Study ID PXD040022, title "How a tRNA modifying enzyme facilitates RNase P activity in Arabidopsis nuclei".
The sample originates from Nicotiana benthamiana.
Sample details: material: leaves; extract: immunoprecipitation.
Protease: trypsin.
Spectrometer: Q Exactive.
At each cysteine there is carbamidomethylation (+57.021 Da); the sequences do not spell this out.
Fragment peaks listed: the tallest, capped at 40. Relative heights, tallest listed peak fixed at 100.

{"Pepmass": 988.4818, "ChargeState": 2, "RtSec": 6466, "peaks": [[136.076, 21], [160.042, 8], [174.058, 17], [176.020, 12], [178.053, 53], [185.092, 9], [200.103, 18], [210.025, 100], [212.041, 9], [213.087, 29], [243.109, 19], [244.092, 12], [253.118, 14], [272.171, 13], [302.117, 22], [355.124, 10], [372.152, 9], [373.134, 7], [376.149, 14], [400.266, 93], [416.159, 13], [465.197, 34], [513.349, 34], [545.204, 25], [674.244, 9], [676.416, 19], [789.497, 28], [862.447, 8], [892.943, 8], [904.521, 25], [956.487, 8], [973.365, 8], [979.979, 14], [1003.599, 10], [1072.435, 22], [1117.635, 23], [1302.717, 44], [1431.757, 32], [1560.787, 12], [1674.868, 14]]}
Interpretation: (ac)-MQNEEGQNVDLYIPRK
Conf.: 0.99
Also possible: -
Mods: acetylation on the N-terminus
Elemental formula: C84H134N24O29S
Calculated mass: 1974.9469 Da
Matched intensity: 59%
Bonds covered: 12 of 15
Observed mass: 1974.949 Da
Explained peaks:
400.266,y3
1302.717,y11
513.349,y4
1431.757,y12
789.497,y6
545.204,b4
904.521,y7
1117.635,y9
1072.435,b9
302.117,b2
136.076,immonium Y
676.416,y5
243.109,internal QN
174.058,b1
416.159,b3
244.092,internal NE
1560.787,y13
1003.599,y8
355.124,internal NEE-H2O
674.244,b5
372.152,internal QNE
892.943,y15-H2O++
973.365,b8
373.134,internal NEE